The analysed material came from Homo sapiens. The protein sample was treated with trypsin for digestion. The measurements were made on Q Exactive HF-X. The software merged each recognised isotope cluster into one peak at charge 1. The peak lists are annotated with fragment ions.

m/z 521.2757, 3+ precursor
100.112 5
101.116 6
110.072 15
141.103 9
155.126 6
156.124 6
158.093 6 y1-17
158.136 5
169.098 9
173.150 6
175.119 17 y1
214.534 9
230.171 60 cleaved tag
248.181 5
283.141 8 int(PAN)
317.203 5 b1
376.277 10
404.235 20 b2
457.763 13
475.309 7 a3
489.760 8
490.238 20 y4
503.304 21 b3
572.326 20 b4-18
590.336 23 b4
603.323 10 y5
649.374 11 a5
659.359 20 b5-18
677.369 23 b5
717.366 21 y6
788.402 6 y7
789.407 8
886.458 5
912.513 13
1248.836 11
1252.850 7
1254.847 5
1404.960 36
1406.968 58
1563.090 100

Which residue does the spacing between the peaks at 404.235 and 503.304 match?
Taking the difference yields 99.069, in agreement with valine (V), residue mass 99.068.

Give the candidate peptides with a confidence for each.
[+229.1629]-SSVSSPANINNSR
P(correct): 99%

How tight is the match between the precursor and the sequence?
Computed m/z 521.2759, giving -0.4 ppm error.